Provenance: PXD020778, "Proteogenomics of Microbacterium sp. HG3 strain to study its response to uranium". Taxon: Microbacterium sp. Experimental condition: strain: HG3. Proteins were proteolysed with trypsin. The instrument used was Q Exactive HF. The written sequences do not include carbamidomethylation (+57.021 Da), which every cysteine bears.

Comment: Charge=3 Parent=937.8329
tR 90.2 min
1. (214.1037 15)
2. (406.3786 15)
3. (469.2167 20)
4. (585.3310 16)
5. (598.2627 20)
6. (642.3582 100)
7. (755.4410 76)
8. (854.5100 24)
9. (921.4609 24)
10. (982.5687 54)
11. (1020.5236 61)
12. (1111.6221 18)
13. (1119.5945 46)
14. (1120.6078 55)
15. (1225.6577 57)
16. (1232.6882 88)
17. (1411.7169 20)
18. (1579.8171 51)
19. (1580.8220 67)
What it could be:
#1 AAPYHPNVAVVIPAWNEGAVIGPAIER | probable, 90%
Modified residues: none
Formula: C130H199N35O35
Observed mass: 2810.477 Da
Order taken from the database: A1-A9, P13-A14, G18-A19, P23-R27
Annotation:
  642.3582 y6
  1232.6882 b12
  755.4410 y7
  1580.8220 y15+i
  1020.5236 b10
  1225.6577 y12
  1120.6078 b11+i
  982.5687 y10
  1579.8171 y15
  1119.5945 b11
  854.5100 y8
  921.4609 b9
  1411.7169 y13
  598.2627 int. PAWNE
  469.2167 int. APYH
  1111.6221 y11
  585.3310 y5